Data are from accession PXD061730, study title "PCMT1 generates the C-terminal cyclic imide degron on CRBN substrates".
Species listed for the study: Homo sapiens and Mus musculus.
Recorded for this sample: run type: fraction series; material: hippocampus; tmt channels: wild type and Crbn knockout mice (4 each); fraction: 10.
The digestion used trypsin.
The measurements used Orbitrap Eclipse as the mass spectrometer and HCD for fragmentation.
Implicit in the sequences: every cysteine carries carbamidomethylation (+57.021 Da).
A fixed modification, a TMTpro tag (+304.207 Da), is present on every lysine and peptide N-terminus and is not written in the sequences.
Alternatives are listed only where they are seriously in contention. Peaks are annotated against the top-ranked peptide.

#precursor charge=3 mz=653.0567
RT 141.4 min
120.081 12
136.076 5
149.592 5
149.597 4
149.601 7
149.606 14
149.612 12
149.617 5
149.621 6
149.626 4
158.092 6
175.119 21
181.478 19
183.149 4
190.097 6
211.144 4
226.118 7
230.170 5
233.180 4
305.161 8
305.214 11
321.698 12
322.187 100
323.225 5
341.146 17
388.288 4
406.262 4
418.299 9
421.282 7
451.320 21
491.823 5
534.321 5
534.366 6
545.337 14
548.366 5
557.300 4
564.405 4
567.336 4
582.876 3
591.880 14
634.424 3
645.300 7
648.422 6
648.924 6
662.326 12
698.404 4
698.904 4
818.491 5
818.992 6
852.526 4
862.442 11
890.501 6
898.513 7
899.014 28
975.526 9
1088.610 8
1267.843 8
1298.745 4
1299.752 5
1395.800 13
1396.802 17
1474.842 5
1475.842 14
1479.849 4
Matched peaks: immonium F = 120.081 | y1-NH3 = 158.092 | y1 = 175.119 | int. PL-CO = 183.149 | int. PL = 211.144 | int. PQ = 226.118 | y2-NH3 = 305.161 | tag ion = 305.214 | b3-NH3++ = 321.698 | y2 = 322.187 | int. PQD = 341.146 | b1 = 406.262 | int. PPLL = 421.282 | b6++ = 491.823 | a2 = 534.366 | b2-NH3 = 545.337 | b7++ = 548.366 | b8-H2O++ = 582.876 | b8++ = 591.880 | y5-NH3 = 645.300 | b9++ = 648.422 | b9++ M+1 = 648.924 | y5 = 662.326 | y12++ = 698.404 | y12++ M+1 = 698.904 | b12++ = 818.491 | b12++ M+1 = 818.992 | b5-NH3 = 852.526 | y7 = 862.442 | y8 = 975.526 | y9 = 1088.610 | y11 = 1298.745 | y11 M+1 = 1299.752 | y12 = 1395.800 | y12 M+1 = 1396.802
Plausible peptides:
#1 TRPPLLISLPQDFR 99%
Mods: only the fixed ones | Precursor mass error: +0.1 ppm | Matched intensity: 63% | Bonds covered: 10 of 13 | Measured neutral mass: 1956.148 Da